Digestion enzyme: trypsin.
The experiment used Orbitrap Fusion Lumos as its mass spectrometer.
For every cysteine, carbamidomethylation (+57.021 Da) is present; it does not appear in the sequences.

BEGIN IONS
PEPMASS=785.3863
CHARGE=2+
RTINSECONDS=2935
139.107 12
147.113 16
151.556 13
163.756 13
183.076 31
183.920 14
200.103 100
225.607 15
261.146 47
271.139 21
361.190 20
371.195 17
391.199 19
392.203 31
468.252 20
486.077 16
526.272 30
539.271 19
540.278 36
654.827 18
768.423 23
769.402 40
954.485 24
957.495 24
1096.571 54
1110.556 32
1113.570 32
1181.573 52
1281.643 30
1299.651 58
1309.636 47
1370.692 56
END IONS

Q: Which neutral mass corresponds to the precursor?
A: Subtract 1.00728 from the m/z and multiply the result by 2: 1568.758 Da.

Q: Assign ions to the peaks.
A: y2 at 261.146; y8 at 957.495; y10 at 1113.570; y12 at 1299.651; y13 at 1370.692; b2 at 200.103; b3 at 271.139; b8 at 769.402; b12 at 1181.573; b13 at 1309.636; y3-18 at 371.195; y12-18 at 1281.643; b2-17 at 183.076

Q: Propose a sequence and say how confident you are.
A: AQAGEGVRPSPMQLE
Chance of being right: 0.99

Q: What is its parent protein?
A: Pyridoxal kinase (PDXK, O00764), residues 276 to 290.